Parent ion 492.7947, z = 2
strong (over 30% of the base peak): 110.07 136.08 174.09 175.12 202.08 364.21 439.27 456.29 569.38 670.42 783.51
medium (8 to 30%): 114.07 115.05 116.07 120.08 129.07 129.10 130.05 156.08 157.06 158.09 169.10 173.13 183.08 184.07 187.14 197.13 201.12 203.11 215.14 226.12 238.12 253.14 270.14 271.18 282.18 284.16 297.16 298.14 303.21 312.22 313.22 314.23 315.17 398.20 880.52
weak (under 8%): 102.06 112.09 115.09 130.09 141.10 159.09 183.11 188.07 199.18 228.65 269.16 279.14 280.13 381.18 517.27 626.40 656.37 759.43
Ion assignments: 175.12 -> y1 +R, 456.29 -> y4 +PAL, 228.65 -> y4^2+, 569.38 -> y5 +L, 670.42 -> y6 +T, 783.51 -> y7 +L, 202.08 -> b2 +NS, 315.17 -> b3 +L, 158.09 -> y1-NH3, 271.18 -> y2-NH3, 439.27 -> y4-NH3, 184.07 -> b2-H2O, 297.16 -> b3-H2O, 298.14 -> b3-NH3, 398.20 -> b4-H2O, 174.09 -> a2, 141.10 -> internal-PA-CO, 169.10 -> internal-PA, 173.13 -> internal-SL-CO, 183.11 -> internal-SL-H2O, 187.14 -> internal-LT-CO, 197.13 -> internal-LT-H2O, 201.12 -> internal-SL, 215.14 -> internal-LT, 282.18 -> internal-LPA, 112.09 -> Imm-R-NH3
Interpretation: NSLTLPALR
Certainty: confident
Mass error: -1.6 ppm | Bond coverage: 5 of 8 | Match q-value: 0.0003 | Specificity: one end was not made by the enzyme | Order not shown by the fragments: N1-S2, P6-L8

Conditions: For digestion, trypsin was used.